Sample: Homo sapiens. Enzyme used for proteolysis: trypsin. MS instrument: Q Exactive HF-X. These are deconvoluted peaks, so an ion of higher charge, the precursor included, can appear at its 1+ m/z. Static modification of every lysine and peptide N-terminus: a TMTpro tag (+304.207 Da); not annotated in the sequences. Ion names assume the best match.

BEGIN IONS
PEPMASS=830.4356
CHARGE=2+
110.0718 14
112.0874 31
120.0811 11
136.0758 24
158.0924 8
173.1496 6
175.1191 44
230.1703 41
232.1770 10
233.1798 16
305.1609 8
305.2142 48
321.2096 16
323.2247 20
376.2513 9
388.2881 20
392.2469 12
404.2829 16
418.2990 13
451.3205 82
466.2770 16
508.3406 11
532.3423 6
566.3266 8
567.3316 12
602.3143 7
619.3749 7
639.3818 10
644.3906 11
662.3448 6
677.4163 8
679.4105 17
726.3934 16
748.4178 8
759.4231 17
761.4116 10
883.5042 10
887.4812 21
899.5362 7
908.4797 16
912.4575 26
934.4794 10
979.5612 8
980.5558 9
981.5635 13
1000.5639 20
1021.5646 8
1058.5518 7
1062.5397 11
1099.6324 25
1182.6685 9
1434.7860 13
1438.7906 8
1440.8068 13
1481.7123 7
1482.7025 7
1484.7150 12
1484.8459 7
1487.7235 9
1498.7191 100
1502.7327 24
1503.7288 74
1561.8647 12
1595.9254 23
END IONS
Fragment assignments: 175.1191 -> y1, 726.3934 -> y5, 912.4575 -> y7, 392.2469 -> b1, 619.3749 -> b3, 748.4178 -> b4, 934.4794 -> b6, 1062.5397 -> b7, 158.0924 -> y1-NH3, 305.1609 -> y2-NH3, 112.0874 -> R-NH3 immonium, 120.0811 -> F immonium, 136.0758 -> Y immonium, 305.2142 -> cleaved tag
Candidate: SLNEGEQYLFR (confidence 99%)
Modifications: only the fixed ones
Elemental formula: C68[13C]7H115N17[15N]2O23
Precursor mass error: -1.3 ppm
Organism: Homo sapiens
Residues the ladder does not order: L2-N3, G5-E6, Y8-F10